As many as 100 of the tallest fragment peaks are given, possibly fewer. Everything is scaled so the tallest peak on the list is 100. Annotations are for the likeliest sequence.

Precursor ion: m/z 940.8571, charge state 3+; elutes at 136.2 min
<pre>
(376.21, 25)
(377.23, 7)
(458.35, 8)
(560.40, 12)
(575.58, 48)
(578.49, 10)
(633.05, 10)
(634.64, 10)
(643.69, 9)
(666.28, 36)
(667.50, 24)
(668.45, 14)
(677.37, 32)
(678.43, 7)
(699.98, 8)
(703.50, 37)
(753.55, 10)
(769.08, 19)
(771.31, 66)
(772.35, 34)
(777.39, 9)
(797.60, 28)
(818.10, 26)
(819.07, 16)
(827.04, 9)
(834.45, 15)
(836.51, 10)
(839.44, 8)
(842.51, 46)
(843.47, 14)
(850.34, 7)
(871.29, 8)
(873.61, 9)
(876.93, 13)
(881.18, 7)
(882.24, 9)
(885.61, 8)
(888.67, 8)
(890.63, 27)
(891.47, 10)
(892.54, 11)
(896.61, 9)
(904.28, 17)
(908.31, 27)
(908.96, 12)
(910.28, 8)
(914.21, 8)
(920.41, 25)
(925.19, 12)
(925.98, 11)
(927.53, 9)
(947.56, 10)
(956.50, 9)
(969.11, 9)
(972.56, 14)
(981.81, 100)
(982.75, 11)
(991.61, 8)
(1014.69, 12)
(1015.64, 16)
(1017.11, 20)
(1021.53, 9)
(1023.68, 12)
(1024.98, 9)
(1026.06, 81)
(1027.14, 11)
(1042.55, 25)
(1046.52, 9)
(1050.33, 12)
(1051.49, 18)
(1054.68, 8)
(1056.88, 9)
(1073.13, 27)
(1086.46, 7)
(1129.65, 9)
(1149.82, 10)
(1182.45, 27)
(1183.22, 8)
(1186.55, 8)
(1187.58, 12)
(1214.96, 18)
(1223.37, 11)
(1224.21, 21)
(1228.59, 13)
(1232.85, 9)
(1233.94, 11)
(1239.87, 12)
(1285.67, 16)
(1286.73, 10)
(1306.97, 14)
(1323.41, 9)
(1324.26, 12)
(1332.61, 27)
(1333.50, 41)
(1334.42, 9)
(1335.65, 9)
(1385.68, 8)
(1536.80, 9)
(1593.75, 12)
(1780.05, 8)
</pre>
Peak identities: y_1 376.21, y_1 iso1 377.23, b_2 458.35, y_3-H2O 560.40, y_6(2+) 575.58, y_7(2+) 633.05, y_4 677.37, y_4 iso1 678.43, y_11(2+) 818.10, b_14(2+) 836.51, b_6 885.61, y_13(2+) 904.28, y_15(2+) 1024.98, y_6 1149.82, y_18(2+) 1182.45, b_9 1186.55, b_19(2+) 1223.37, y_19(2+) 1239.87
Matches:
#1 [TMT6plex]-LDGAWLEGDLSVADK[TMT6plex]DVTTK[TMT6plex] - 99%
PTMs: a TMT 6/10/11-plex tag on the N-terminus, a TMT 6/10/11-plex tag on K15 and a TMT 6/10/11-plex tag on K20
Molecular formula: C117[13C]12H209N26[15N]3O40
Matched intensity: 17%
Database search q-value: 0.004
Protein: Protein AHNAK2 (AHNAK2, Q8IVF2)
Residues: 2460-2479
Species: Homo sapiens
Neutral mass: 2819.549 Da
Order not fixed by the main ion series: G3-W5, G8-D9, L10-A13, K15-D16, V17-T19

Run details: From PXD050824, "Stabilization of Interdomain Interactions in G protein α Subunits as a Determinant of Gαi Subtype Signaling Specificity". Sample: Homo sapiens. Digestion was done with trypsin. The spectra come from Orbitrap Fusion, and fragmentation was by CID. Low-resolution MS/MS; allow 0.5 m/z on fragment masses.